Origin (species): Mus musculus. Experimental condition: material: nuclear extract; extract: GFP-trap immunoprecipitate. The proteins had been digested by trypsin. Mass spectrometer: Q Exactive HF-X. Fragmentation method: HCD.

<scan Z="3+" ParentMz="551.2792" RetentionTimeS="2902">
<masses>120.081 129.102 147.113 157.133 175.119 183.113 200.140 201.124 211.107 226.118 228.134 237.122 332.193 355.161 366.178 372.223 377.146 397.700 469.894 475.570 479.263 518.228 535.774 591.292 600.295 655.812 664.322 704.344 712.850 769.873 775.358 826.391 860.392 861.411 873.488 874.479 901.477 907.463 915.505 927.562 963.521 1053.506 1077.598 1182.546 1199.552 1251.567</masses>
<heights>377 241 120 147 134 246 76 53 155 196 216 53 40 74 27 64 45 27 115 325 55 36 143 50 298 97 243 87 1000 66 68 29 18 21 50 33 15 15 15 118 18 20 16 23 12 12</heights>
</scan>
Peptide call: LNPQEYLTSTACRR
Probability: 99%
PTMs: none; Elemental formula: C69H114N22O23S; Explained intensity: 60%; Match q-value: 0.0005; Neutral mass: 1650.816 Da; Residues the ladder does not order: Y6-L7, T8-R13
Assigned peaks:
y1	175.119
a2	200.140
b2-NH3	211.107
internal PQ	226.118
b2	228.134
internal PQE	355.161
y7^2	397.700
y12^3	475.570
internal PQEY	518.228
y9^2	535.774
y10-H2O^2	591.292
y10^2	600.295
y11-NH3^2	655.812
y11^2	664.322
y12^2	712.850
y13^2	769.873
y9-NH3	1053.506
y10-NH3	1182.546